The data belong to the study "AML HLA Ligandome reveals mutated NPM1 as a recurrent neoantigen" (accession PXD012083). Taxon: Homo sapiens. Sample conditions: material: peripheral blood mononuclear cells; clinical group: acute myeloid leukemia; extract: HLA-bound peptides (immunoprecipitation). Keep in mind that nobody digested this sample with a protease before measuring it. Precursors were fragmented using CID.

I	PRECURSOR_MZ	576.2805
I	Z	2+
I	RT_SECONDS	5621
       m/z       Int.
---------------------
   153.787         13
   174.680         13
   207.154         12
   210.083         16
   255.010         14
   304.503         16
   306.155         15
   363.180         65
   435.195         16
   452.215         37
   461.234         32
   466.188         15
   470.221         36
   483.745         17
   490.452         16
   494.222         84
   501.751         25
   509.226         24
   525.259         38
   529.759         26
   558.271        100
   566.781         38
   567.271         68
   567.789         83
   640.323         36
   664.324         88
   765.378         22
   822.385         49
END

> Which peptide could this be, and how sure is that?
1) ETVGTGIMGRM 99%

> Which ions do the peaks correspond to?
306.155,y2
363.180,y3
494.222,y4
664.324,y6
765.378,y7
822.385,y8
461.234,y9^2
501.751,b10^2
470.221,b5-18
640.323,b7-18
567.271,p-18^2

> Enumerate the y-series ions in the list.
y2, y3, y4, y6, y7, y8 and y9.

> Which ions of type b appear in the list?
b10.